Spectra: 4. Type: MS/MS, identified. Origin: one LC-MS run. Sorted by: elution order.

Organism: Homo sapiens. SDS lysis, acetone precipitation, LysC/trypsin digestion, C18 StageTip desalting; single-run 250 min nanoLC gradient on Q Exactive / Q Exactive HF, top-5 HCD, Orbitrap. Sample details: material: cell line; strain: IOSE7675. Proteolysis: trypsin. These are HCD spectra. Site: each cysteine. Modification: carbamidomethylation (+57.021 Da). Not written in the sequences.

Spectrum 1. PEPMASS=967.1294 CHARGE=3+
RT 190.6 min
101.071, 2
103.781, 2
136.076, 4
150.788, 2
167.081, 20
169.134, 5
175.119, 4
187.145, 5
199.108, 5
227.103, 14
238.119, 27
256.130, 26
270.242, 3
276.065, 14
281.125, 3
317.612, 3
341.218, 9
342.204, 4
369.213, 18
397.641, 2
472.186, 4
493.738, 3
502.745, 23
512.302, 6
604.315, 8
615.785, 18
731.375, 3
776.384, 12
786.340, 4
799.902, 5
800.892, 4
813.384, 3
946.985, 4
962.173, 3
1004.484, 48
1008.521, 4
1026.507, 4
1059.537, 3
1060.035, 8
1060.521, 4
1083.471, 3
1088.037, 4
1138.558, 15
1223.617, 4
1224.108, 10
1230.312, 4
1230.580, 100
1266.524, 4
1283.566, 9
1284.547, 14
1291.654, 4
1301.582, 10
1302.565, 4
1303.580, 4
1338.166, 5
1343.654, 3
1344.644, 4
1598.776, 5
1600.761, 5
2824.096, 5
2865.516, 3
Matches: {"DCPVSNINNSSIPSALPEPMTASEAAAR": 0.90}
Monoisotopic mass: 2898.3488 Da | Species: Homo sapiens
Annotated peaks: 175.119 -> y1+ | 604.315 -> y6+ | 776.384 -> y8+ | 1004.484 -> y10+ | 502.745 -> y10++ | 1230.580 -> y12+ | 615.785 -> y12++ | 1343.654 -> y13+ | 1598.776 -> y16+ | 799.902 -> y16++ | 276.065 -> b2+ | 472.186 -> b4+ | 786.340 -> b7+ | 1301.582 -> b12+ | 493.738 -> y10-H2O++ | 1083.471 -> b10-H2O+ | 1283.566 -> b12-H2O+ | 1284.547 -> b12-NH3+ | 199.108 -> internal PE-CO | 227.103 -> internal PE | 238.119 -> internal PSA-H2O | 256.130 -> internal PSA | 369.213 -> internal IPSA

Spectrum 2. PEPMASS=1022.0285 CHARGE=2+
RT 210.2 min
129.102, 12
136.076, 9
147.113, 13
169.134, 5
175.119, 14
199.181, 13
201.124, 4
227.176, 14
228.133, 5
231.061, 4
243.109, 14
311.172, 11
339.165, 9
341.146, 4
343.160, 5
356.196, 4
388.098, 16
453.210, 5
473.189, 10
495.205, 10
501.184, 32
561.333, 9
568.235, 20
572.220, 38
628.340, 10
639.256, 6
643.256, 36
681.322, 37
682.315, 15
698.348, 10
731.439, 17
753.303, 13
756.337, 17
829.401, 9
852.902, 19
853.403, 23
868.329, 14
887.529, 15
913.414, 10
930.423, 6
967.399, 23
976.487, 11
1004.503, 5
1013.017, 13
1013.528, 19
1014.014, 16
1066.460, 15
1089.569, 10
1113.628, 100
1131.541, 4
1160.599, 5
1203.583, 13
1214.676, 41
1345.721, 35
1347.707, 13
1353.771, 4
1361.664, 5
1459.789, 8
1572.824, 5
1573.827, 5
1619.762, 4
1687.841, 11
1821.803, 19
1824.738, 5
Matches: {"QNIDNLMTPEGVGLTTALR": 0.99}
Monoisotopic mass: 2042.0466 Da | Species: Homo sapiens
Annotated peaks: 175.119 -> y1+ | 561.333 -> y5+ | 731.439 -> y7+ | 887.529 -> y9+ | 1113.628 -> y11+ | 1214.676 -> y12+ | 1345.721 -> y13+ | 1572.824 -> y15+ | 1687.841 -> y16+ | 243.109 -> b2+ | 356.196 -> b3+ | 698.348 -> b6+ | 829.401 -> b7+ | 930.423 -> b8+ | 339.165 -> b3-NH3+ | 453.210 -> b4-H2O+ | 568.235 -> b5-NH3+ | 681.322 -> b6-NH3+ | 913.414 -> b8-NH3+ | 1013.017 -> prec-H2O++ | 1013.528 -> prec-NH3++ | 228.133 -> internal NI | 343.160 -> internal NID | 1573.827 -> y15+ isotope

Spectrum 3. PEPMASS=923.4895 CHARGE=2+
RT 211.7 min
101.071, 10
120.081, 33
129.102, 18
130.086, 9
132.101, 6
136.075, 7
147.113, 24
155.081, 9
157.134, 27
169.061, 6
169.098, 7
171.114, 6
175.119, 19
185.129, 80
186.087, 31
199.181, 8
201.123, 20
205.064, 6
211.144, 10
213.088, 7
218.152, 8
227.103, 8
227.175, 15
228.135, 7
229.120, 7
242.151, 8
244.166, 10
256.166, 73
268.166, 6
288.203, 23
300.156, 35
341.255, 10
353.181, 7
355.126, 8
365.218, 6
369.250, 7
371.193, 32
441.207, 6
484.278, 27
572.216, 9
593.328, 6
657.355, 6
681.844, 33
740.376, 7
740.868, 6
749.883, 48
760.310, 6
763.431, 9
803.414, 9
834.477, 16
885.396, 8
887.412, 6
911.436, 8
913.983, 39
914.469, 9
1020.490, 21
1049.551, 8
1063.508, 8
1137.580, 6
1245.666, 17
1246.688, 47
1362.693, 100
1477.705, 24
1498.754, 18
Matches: {"LAALN[Deamidated]PESNTAGLDIFAK": 0.99}
Monoisotopic mass: 1844.9520 Da | Species: Homo sapiens
Annotated peaks: 147.113 -> y1+ | 218.152 -> y2+ | 365.218 -> y3+ | 593.328 -> y5+ | 763.431 -> y7+ | 834.477 -> y8+ | 1049.551 -> y10+ | 1362.693 -> y13+ | 681.844 -> y13++ | 1477.705 -> y14+ | 185.129 -> b2+ | 256.166 -> b3+ | 369.250 -> b4+ | 484.278 -> b5+ | 911.436 -> b9+ | 129.102 -> y1-H2O+ | 130.086 -> y1-NH3+ | 201.123 -> y2-NH3+ | 157.134 -> a2+ | 341.255 -> a4+ | 914.469 -> prec-H2O++ | 171.114 -> internal GL | 213.088 -> internal N[Deamidated]P | 227.103 -> internal PE | 229.120 -> internal LN[Deamidated] | 242.151 -> internal AGL | 300.156 -> internal ALN[Deamidated] | 371.193 -> internal AALN[Deamidated] | 120.081 -> immonium F

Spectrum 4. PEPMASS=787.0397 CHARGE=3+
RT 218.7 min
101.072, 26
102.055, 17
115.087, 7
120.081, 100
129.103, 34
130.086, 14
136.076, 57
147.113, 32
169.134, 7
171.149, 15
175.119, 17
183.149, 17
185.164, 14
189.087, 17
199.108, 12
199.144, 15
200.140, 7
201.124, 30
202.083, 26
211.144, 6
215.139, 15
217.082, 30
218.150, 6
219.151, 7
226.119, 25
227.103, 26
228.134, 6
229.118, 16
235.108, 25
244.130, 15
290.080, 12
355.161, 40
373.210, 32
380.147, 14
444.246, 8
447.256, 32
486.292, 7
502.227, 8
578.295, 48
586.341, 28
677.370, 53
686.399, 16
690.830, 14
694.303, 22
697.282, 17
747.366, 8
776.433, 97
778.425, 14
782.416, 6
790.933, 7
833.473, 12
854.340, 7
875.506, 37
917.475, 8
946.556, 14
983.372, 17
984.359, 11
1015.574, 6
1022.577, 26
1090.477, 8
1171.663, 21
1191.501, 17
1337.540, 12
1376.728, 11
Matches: {"SEYSNLCEPEQFVVVMSNVK": 0.99}
Monoisotopic mass: 2358.0872 Da | Species: Homo sapiens
Annotated peaks: 147.113 -> y1+ | 447.256 -> y4+ | 578.295 -> y5+ | 677.370 -> y6+ | 776.433 -> y7+ | 875.506 -> y8+ | 1022.577 -> y9+ | 1376.728 -> y12+ | 217.082 -> b2+ | 380.147 -> b3+ | 694.303 -> b6+ | 854.340 -> b7+ | 983.372 -> b8+ | 1337.540 -> b11+ | 129.103 -> y1-H2O+ | 130.086 -> y1-NH3+ | 189.087 -> a2+ | 171.149 -> internal VV-CO | 199.108 -> internal EP-CO | 199.144 -> internal VV | 200.140 -> internal NL-CO | 202.083 -> internal SN | 227.103 -> internal EP | 228.134 -> internal NL | 290.080 -> internal CE | 355.161 -> internal PEQ | 101.072 -> immonium Q | 102.055 -> immonium E | 120.081 -> immonium F | 136.076 -> immonium Y